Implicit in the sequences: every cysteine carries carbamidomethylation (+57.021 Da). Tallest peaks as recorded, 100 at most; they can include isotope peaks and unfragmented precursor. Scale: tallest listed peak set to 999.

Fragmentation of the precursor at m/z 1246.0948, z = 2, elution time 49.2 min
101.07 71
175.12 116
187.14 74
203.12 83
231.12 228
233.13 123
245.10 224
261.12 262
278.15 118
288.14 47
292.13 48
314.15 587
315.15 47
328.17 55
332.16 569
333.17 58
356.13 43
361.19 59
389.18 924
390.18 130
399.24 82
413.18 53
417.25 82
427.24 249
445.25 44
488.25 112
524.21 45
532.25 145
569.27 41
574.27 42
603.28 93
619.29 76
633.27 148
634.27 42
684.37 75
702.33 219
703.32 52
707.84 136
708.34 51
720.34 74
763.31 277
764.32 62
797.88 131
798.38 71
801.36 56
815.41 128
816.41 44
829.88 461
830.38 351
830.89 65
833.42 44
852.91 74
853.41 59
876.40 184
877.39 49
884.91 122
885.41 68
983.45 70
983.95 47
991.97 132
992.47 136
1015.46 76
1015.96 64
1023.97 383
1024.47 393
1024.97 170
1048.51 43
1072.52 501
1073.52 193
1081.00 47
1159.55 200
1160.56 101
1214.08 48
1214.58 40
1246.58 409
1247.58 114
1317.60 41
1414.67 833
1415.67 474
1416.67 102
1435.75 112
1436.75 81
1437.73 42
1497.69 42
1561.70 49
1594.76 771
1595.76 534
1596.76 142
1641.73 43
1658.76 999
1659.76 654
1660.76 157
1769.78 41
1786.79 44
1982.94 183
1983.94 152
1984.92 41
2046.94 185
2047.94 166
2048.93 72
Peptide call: VMTIPYQPM(ox)PASSPVICAGGQDR (0.99)
Mods: oxidation on M9
Formula: C106H171N29O34S3
Cleavages seen: 15 of 22
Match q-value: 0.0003
From protein: Poly(rC)-binding protein 1 (PCBP1, Q15365)
Residues: 178-200
Protein's organism: Homo sapiens
Identified fragments:
imm(Q): 101.07
y_1: 175.12
a_2: 203.12
b_2: 231.12
int(PY-CO): 233.13
int(PM(ox)): 245.10
int(PY): 261.12
int(YQ): 292.13
b_3-H2O: 314.15
b_3-H2O isotope: 315.15
b_3: 332.16
b_3 isotope: 333.17
int(PYQ): 389.18
int(PYQ) isotope: 390.18
int(PM(ox)PA): 413.18
a_4: 417.25
b_4-H2O: 427.24
b_4: 445.25
y_5: 532.25
y_6: 603.28
int(PYQPM(ox)): 633.27
int(PYQPM(ox)) isotope: 634.27
y_14++: 707.84
y_14++ isotope: 708.34
y_7: 763.31
y_7 isotope: 764.32
y_16-CH4SO++: 797.88
y_16-CH4SO++ isotope: 798.38
b_7-H2O: 815.41
b_7-H2O isotope: 816.41
y_16++: 829.88
y_16++ isotope: 830.38
y_16++ 2nd isotope: 830.89
b_7: 833.42
y_8: 876.40
y_8 isotope: 877.39
y_17-H2O++: 884.91
y_17-H2O++ isotope: 885.41
y_19-CH4SO++: 991.97
y_19-CH4SO++ isotope: 992.47
y_19-NH3++: 1015.46
y_19-NH3++ isotope: 1015.96
y_19++: 1023.97
y_19++ isotope: 1024.47
y_19++ 2nd isotope: 1024.97
y_10: 1072.52
y_10 isotope: 1073.52
y_11: 1159.55
y_11 isotope: 1160.56
y_13: 1317.60
y_14: 1414.67
y_14 isotope: 1415.67
y_14 2nd isotope: 1416.67
y_15: 1561.70
y_16-CH4SO: 1594.76
y_16-CH4SO isotope: 1595.76
y_16-CH4SO 2nd isotope: 1596.76
y_16-NH3: 1641.73
y_16: 1658.76
y_16 isotope: 1659.76
y_16 2nd isotope: 1660.76
y_17-NH3: 1769.78
y_17: 1786.79
y_19-CH4SO: 1982.94
y_19-CH4SO isotope: 1983.94
y_19: 2046.94
y_19 isotope: 2047.94
y_19 2nd isotope: 2048.93

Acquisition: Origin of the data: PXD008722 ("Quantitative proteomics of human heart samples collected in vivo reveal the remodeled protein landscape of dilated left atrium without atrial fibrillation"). Origin (species): Homo sapiens. Experimental condition: material: right atrium biopsy; clinical group: mitral valve regurgitation; fraction: 4. The peptides result from digestion with trypsin. The mass spectrometer used was Q Exactive, with HCD as the fragmentation method.